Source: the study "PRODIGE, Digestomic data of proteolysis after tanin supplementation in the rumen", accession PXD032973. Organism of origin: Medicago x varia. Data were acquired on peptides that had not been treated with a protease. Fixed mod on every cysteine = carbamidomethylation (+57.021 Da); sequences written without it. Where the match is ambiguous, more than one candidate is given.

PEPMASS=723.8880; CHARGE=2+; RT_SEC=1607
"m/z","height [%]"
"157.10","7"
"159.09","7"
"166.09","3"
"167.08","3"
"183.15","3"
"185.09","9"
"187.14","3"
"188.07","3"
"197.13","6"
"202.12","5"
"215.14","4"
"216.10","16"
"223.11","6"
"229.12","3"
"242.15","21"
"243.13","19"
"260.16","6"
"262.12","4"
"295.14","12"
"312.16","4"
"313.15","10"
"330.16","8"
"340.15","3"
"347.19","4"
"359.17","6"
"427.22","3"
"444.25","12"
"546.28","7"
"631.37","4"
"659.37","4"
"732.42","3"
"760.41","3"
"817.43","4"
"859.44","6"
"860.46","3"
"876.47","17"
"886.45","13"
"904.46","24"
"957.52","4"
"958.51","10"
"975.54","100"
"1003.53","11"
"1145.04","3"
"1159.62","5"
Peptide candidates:
- RFNQLTGSVPSQL (almost certain, 99%)
Monoisotopic mass: 1445.7627 Da | Backbone bonds with an ion: 8 of 12 | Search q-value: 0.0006 | From protein: Cell wall hydroxyproline-rich glycoprotein (11446209, G7JK03) | Residues: 220-232 | Measured neutral mass: 1445.761 Da
Annotated peaks:
* 242.15 = y2-H2O
* 243.13 = y2-NH3
* 260.16 = y2
* 295.14 = int. PSQ-H2O
* 313.15 = int. PSQ
* 330.16 = y3-NH3
* 347.19 = y3
* 427.22 = y4-NH3
* 444.25 = y4
* 546.28 = b4
* 631.37 = a5
* 659.37 = b5
* 732.42 = a6
* 760.41 = b6
* 817.43 = b7
* 876.47 = a8
* 886.45 = b8-H2O
* 904.46 = b8
* 975.54 = a9
* 1003.53 = b9